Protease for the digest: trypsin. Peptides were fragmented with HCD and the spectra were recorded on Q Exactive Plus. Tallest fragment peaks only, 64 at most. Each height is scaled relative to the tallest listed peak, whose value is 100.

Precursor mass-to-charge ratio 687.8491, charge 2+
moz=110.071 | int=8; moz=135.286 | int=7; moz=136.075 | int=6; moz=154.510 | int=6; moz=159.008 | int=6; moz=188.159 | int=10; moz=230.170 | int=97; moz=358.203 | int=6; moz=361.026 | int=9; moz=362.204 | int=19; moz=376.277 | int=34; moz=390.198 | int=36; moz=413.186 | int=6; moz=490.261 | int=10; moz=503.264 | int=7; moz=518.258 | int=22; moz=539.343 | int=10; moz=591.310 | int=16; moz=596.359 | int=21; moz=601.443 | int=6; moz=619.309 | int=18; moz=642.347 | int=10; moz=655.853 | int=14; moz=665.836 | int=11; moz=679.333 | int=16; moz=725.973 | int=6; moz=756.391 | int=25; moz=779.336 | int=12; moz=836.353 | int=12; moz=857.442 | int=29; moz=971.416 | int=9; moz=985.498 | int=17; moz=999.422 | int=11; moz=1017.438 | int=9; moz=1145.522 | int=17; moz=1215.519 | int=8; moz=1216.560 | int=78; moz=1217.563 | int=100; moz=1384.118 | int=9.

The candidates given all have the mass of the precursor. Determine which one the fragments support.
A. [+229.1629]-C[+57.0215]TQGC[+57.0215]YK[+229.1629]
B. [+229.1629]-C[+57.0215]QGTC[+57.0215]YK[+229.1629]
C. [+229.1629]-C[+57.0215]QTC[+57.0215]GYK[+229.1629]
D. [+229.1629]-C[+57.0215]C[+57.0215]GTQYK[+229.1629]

C fits best.

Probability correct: 0.99
Peaks accounted for: 230.170 tag ion; 390.198 b1; 376.277 y1; 857.442 y5; 756.391 y4; 518.258 b2; 596.359 y3; 362.204 a1; 619.309 b3; 985.498 y6; 591.310 a3; 679.333 precursor-NH3^2; 779.336 b4; 836.353 b5; 999.422 b6; 490.261 a2; 539.343 y2; 136.075 imm(Y)